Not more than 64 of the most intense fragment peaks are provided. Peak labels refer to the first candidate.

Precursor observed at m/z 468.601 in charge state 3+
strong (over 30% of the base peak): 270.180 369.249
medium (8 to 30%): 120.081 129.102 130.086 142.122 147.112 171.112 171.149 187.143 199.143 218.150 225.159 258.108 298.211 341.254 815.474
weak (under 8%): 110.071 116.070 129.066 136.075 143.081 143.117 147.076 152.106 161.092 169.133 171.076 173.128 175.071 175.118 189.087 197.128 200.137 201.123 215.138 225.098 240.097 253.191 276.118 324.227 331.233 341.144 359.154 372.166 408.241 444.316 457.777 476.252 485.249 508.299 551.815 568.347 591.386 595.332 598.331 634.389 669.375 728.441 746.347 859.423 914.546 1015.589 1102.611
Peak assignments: a2 at 187.14, y7 at 815.47, y1-H2O at 129.10, y1 at 147.11, int ILA at 298.21, y2 at 218.15, F immonium at 120.08, y1-NH3 at 130.09, int TSS-H2O at 258.11, b2 at 215.14, y5 at 591.39, y6 at 728.44, y8 at 914.55, y3 at 331.23, H immonium at 110.07, int SHFI at 485.25, y4 at 444.32, y9 at 1015.59, int SHF at 372.17, y11^2 at 595.33, b2-H2O at 197.13, y2-NH3 at 201.12, y2-H2O at 200.14, y10^2 at 551.82, y9^2 at 508.30, y8^2 at 457.78, int TSS at 276.12, y7^2 at 408.24
Leading candidate: ITSSTVSHFILAK
Confidence in the match: 99%
Calculated monoisotopic mass: 1402.7820 Da | Explained intensity: 36% | Bonds covered: 11 of 12 | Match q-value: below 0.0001 | Protein match: Ubiquitin fusion degradation protein 4 (UFD4, P33202) | Position in protein: 773-785

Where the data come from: Taxonomy: Saccharomyces cerevisiae. Digestion enzyme: trypsin. Mass spectrometer used: Q Exactive.